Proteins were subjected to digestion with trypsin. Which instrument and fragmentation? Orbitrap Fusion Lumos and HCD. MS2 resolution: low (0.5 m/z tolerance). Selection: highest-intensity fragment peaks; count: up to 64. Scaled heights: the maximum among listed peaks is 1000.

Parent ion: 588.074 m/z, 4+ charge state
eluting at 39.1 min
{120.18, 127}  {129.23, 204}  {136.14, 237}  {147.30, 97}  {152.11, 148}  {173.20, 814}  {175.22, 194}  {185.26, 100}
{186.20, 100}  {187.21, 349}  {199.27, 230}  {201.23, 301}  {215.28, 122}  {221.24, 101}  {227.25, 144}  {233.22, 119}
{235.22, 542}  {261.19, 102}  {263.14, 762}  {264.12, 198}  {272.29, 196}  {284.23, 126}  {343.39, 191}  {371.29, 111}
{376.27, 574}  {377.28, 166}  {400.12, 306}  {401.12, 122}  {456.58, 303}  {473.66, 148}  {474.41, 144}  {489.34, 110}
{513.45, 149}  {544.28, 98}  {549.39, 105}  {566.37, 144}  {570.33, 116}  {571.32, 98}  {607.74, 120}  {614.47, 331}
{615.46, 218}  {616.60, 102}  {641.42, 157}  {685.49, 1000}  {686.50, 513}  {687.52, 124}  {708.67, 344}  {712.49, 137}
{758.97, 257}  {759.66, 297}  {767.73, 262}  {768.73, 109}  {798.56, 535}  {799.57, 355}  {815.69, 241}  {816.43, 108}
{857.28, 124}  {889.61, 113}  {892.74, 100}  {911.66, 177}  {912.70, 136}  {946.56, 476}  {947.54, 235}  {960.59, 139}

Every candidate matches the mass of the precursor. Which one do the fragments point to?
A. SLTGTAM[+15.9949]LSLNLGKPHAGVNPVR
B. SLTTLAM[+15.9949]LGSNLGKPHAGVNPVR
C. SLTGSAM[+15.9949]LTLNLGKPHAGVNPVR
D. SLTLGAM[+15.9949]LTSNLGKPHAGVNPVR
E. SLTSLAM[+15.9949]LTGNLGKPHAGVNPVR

SLTSLAM[+15.9949]LTGNLGKPHAGVNPVR, listed as E.

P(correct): 0.99
Peak annotations:
a2: 173.20
y1: 175.22
b2: 201.23
y3: 371.29
y16+++ or b11-H2O++: 544.28
y11++ or y5-H2O: 566.37
y6: 641.42
y14++: 708.67
y7: 712.49
y15++: 758.97
y16++: 815.69
y9: 946.56
y9 M+1: 947.54